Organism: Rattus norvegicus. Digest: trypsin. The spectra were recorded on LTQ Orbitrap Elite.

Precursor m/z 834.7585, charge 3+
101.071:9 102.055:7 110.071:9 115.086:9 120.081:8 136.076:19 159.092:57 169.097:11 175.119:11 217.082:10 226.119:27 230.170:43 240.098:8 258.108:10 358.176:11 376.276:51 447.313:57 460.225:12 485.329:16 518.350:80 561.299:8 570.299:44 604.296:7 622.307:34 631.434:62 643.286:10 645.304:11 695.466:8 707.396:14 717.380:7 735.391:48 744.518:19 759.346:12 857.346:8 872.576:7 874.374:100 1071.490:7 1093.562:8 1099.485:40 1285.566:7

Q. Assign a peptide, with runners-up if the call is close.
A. [TMT6plex]-DDANNDPQWSEEQLIAAK[TMT6plex]
Match confidence: 0.99

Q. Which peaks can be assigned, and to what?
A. 376.276 y1, 447.313 y2, 518.350 y3, 631.434 y4, 744.518 y5, 872.576 y6, 460.225 b2, 645.304 b4, 759.346 b5, 874.374 b6, 1099.485 b8, 1285.566 b9, 857.346 b6-NH3, 1071.490 a8, 217.082 int SE, 226.119 int PQ, 240.098 int EQ-H2O, 258.108 int EQ, 101.071 imm Q, 102.055 imm E, 159.092 imm W, 230.170 intact tag

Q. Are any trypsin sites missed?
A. Count: 0.

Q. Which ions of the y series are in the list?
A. y1, y2, y3, y4, y5 and y6.